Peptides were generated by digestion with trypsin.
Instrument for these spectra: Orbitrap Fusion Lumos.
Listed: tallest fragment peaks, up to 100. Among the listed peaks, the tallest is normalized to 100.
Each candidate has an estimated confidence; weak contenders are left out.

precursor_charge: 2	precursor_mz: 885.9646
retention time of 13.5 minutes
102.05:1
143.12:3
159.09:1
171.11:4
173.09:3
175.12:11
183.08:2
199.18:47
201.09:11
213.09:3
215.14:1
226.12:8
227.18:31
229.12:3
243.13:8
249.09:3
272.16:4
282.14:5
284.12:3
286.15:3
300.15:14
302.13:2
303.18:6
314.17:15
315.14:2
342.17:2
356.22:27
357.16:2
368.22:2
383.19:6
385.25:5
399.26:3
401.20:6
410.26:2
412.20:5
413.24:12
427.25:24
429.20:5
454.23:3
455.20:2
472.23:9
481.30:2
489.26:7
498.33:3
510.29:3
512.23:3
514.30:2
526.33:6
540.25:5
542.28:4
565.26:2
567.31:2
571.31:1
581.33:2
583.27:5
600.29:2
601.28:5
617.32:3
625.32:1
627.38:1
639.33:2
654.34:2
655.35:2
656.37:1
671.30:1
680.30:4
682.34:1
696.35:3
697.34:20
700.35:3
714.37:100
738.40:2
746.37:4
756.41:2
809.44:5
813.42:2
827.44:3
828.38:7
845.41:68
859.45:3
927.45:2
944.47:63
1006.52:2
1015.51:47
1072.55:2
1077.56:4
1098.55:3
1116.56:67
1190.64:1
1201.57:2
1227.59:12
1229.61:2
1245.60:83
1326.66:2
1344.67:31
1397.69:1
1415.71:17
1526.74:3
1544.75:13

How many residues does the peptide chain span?
15 amino acid residues.

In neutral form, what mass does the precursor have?
1769.915 Da, calculated as (m/z − 1.00728) × 2.

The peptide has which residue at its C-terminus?
Arginine, i.e. R.

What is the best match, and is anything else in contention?
LIEAVETAVMPQWQR (99%)

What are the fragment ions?
102.05 = Imm-E | 143.12 = int(AV-CO) | 159.09 = Imm-W | 171.11 = int(AV) | 173.09 = int(TA) | 175.12 = y1+ | 183.08 = int(EA-H2O) | 199.18 = a2+ | 201.09 = int(EA) | 215.14 = int(IE-CO) | 226.12 = int(PQ) | 227.18 = b2+ | 229.12 = int(VE) | 243.13 = int(IE) | 272.16 = int(TAV) | 282.14 = int(EAV-H2O) | 284.12 = int(ETA-H2O) | 286.15 = y2-NH3+ | 300.15 = int(EAV) | 302.13 = int(ETA) | 303.18 = y2+ | 314.17 = int(IEA) | 356.22 = b3+ | 357.16 = int(MPQ) | 399.26 = a4+ | 401.20 = int(AVET) | 412.20 = int(PQW) | 413.24 = int(IEAV) | 427.25 = b4+ | 429.20 = int(EAVE) | 472.23 = y3-NH3+ | 489.26 = y3+ | 526.33 = b5+ | 540.25 = int(PQWQ) | 600.29 = y4-NH3+ | 617.32 = y4+ | 697.34 = y5-NH3+ | 714.37 = y5+ | 738.40 = b7-H2O+ | 756.41 = b7+ | 809.44 = b8-H2O+ | 828.38 = y6-NH3+ | 845.41 = y6+ | 927.45 = y7-NH3+ | 944.47 = y7+ | 1015.51 = y8+ | 1098.55 = y9-H2O+ | 1116.56 = y9+ | 1227.59 = y10-H2O+ | 1245.60 = y10+ | 1326.66 = y11-H2O+ | 1344.67 = y11+ | 1397.69 = y12-H2O+ | 1415.71 = y12+ | 1526.74 = y13-H2O+ | 1544.75 = y13+

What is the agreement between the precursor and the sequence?
Against the calculated m/z of 885.9640, the error is +0.7 ppm.

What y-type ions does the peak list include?
y1, y2, y3, y4, y5, y6, y7, y8, y9, y10, y11, y12 and y13.

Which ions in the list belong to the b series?
b2, b3, b4, b5 and b7.